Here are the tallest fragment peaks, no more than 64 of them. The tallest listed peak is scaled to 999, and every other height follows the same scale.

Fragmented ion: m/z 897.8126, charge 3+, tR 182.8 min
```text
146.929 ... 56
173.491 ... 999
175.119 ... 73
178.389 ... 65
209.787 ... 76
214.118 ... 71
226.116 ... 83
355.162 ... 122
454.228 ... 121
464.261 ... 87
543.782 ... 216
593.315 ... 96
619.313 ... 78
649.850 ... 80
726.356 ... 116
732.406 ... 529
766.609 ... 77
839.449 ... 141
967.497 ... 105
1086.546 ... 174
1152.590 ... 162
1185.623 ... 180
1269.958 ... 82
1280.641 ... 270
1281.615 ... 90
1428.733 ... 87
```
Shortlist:
1) SREFVIPQEVILGAGQQLFDFAAR: confident
PTMs: none
Chemical formula: C123H191N33O35
Calculated monoisotopic mass: 2690.4180 Da
Bonds covered: 12 of 23
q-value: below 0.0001
Protein's organism: Mus musculus
Residues whose order the peaks leave open: S1-V5, P7-E9, G13-A14, G15-Q16, F19-D20, F21-A23
Annotated peaks:
```text
146.929 ... 56 [n/a]
173.491 ... 999 [n/a]
175.119 ... 73 [y1]
178.389 ... 65 [n/a]
209.787 ... 76 [n/a]
214.118 ... 71 [n/a]
226.116 ... 83 [int PQ]
355.162 ... 122 [int PQE]
454.228 ... 121 [int PQEV]
464.261 ... 87 [y4]
543.782 ... 216 [b9^2]
593.315 ... 96 [b10^2]
619.313 ... 78 [b5]
649.850 ... 80 [b11^2]
726.356 ... 116 [y6]
732.406 ... 529 [b6]
766.609 ... 77 [n/a]
839.449 ... 141 [y7]
967.497 ... 105 [y8]
1086.546 ... 174 [b9]
1152.590 ... 162 [y10]
1185.623 ... 180 [b10]
1269.958 ... 82 [n/a]
1280.641 ... 270 [y12]
1281.615 ... 90 [n/a]
1428.733 ... 87 [n/a]
```

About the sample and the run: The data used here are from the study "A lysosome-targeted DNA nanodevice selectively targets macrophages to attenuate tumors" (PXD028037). The sample under study is from Mus musculus. Protein cleavage by trypsin. Spectra were acquired by HCD fragmentation; the instrument was Orbitrap Fusion Lumos.